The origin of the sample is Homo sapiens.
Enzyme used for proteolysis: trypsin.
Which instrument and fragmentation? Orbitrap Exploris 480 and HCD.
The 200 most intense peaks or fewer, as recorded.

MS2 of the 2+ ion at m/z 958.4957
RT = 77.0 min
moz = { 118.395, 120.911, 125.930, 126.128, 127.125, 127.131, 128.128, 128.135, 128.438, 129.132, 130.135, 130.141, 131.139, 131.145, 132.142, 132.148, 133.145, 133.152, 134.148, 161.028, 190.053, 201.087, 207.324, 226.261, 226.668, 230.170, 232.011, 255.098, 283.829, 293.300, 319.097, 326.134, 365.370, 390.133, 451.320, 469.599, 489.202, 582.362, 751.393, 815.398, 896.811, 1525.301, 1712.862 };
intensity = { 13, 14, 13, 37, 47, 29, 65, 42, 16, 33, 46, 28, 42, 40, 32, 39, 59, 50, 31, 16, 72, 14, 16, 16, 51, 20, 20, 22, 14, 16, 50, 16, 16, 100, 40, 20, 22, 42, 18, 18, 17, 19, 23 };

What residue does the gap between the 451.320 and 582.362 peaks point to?
Observed difference: 131.042. Matching residue: methionine (M). Residue mass: 131.040.

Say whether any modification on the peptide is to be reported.
Yes. Mods: acetylation on the N-terminus, oxidation on M1 and a TMTpro tag on K13.

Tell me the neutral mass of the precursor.
The m/z less the proton mass (1.00728), all multiplied by 2, is 1914.977 Da.

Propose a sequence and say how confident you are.
[Acetyl]-M[Oxidation]EAVVNLYQEVMK[TMTpro], near certain, 99%

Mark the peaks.
- reporter ion, 126.13
- reporter ion, 127.13
- reporter ion, 127.13
- reporter ion, 128.13
- reporter ion, 128.14
- reporter ion, 129.13
- reporter ion, 130.14
- reporter ion, 130.14
- reporter ion, 131.14
- reporter ion, 131.15
- reporter ion, 132.14
- reporter ion, 132.15
- reporter ion, 133.15
- reporter ion, 133.15
- reporter ion, 134.15
- b1, 190.05
- int EA, 201.09
- b2-CH4SO, 255.10
- b2, 319.10
- b3-CH4SO, 326.13
- b3, 390.13
- y1, 451.32
- b4, 489.20
- y2, 582.36
- b7, 815.40